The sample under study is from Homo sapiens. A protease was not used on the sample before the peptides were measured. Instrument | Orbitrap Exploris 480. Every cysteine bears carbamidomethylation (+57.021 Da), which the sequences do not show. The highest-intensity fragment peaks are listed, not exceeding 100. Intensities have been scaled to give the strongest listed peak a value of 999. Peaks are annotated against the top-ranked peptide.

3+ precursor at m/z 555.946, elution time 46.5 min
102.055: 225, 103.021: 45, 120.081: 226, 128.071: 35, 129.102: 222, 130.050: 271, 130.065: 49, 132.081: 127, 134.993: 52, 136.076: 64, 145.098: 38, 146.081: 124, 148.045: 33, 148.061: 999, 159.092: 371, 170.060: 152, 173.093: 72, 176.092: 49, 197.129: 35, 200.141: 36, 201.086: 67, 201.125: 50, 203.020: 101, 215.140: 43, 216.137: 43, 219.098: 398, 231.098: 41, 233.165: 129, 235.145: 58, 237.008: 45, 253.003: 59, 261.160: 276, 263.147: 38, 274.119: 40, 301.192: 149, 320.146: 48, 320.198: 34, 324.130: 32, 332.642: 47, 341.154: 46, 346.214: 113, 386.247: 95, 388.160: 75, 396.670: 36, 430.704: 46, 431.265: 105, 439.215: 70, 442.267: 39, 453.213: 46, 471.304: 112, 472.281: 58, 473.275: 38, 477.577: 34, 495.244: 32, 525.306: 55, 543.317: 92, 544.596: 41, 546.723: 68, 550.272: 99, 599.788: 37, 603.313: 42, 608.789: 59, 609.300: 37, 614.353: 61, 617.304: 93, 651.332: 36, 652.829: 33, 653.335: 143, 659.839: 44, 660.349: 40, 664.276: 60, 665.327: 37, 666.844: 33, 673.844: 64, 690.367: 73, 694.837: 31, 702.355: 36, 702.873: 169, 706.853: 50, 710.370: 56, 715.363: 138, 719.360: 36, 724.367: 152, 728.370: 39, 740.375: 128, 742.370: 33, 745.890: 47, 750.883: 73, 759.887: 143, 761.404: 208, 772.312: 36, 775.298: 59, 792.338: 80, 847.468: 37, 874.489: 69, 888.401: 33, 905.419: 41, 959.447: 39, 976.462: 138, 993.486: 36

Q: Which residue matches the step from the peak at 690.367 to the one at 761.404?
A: Observed 71.037, residue mass 71.037, matched to alanine (A).

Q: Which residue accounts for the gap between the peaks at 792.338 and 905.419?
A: The step is 113.081; leucine or isoleucine (L/I) has residue mass 113.084 and matches it.

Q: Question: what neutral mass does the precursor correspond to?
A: Evaluating 3 × (m/z − 1.00728) gives 1664.816 Da.

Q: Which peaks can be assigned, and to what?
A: 148.061 [y1], 219.098 [y2], 320.146 [y3], 690.367 [y6], 761.404 [y7], 874.489 [y8], 740.375 [y13²⁺], 274.119 [b2], 664.276 [b5], 332.642 [b5²⁺], 792.338 [b6], 396.670 [b6²⁺], 905.419 [b7], 453.213 [b7²⁺], 976.462 [b8], 617.304 [b10²⁺], 673.844 [b11²⁺], 724.367 [b12²⁺], 759.887 [b13²⁺], 130.050 [y1-H2O], 201.086 [y2-H2O], 324.130 [b5-NH3²⁺], 388.160 [b6-NH3²⁺], 888.401 [b7-NH3], 608.789 [b10-NH3²⁺], 665.327 [b11-NH3²⁺], 715.363 [b12-H2O²⁺], 750.883 [b13-H2O²⁺], 550.272 [parent-NH3³⁺], 145.098 [internal TA-CO], 173.093 [internal TA], 197.129 [internal LT-H2O], 200.141 [internal AK], 215.140 [internal LT], 442.267 [internal LAKE], 472.281 [internal KELT], 102.055 [imm E], 159.092 [imm W]

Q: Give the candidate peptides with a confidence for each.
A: WSKM[Oxidation]DQLAKELTAE (prob. 99%)

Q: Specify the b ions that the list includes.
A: b2, b5, b6, b7, b8, b10, b11, b12 and b13.

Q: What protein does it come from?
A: Chromogranin-A (CHGA, P10645), residues 342 to 355.